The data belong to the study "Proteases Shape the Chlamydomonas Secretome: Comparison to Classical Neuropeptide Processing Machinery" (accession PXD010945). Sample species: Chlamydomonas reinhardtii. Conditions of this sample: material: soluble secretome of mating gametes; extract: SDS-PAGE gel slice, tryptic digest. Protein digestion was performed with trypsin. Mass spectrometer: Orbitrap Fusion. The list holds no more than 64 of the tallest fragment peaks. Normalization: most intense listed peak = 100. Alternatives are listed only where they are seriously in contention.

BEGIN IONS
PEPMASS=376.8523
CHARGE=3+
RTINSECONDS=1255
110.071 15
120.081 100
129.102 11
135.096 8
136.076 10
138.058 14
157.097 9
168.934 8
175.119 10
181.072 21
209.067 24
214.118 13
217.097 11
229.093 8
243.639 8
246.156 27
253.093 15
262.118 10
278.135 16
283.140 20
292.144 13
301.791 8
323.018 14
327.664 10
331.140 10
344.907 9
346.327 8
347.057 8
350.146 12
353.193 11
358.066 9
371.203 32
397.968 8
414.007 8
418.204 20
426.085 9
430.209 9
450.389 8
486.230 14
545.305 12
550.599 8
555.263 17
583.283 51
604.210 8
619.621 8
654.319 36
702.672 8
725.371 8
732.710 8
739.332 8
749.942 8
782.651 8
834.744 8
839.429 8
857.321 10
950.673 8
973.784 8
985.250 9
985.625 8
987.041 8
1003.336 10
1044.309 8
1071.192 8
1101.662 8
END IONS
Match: FNGGVAPDHSK
Confidence in the match: 99%
Modified residues: none
Formula: C49H73N15O16
Monoisotopic mass: 1127.5360 Da
Error: -0.8 ppm
Share of listed intensity explained: 41%
Bonds covered: 5 of 10
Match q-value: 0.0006
From protein: Crossover junction endonuclease MUS81-like HHH domain-containing protein (CHLRE_09g388726v5, A0A2K3DDZ0)
Position in protein: 192-202
Peak labels: 371.203 y3 | 486.230 y4 | 583.283 y5 | 292.144 y5++ | 654.319 y6 | 327.664 y6++ | 262.118 b2 | 129.102 y1-H2O | 353.193 y3-H2O | 283.140 y5-H2O++ | 214.118 int(GGV) | 229.093 int(NGG) | 350.146 int(PDH) | 110.071 immonium H | 120.081 immonium F